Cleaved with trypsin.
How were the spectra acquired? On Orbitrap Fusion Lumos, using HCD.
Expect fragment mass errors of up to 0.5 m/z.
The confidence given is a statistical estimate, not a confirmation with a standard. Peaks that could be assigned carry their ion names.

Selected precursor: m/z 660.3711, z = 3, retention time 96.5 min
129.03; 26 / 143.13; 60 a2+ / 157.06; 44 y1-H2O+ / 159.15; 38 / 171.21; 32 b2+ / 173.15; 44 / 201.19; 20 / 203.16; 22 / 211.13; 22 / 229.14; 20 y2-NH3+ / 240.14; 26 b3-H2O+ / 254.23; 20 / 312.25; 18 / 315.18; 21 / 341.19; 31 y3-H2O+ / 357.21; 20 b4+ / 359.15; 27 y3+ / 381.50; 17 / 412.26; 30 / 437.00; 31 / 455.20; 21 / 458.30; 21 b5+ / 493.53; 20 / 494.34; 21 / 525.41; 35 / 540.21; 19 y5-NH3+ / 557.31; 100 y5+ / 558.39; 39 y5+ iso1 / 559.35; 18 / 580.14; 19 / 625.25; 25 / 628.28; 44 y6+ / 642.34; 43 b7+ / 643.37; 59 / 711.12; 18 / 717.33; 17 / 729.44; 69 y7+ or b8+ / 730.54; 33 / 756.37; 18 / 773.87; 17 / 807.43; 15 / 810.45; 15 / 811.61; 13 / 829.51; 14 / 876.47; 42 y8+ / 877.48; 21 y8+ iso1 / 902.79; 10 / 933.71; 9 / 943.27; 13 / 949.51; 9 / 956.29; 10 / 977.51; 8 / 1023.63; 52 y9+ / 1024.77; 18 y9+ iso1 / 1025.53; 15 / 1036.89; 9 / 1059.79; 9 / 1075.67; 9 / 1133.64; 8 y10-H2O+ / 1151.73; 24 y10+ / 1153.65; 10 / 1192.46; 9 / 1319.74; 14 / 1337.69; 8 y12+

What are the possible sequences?
AVSVTALSVQFFTAPTLAR
P(correct): 99%

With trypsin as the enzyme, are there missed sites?
None were missed.

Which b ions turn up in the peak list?
b2, b4, b5 and b7.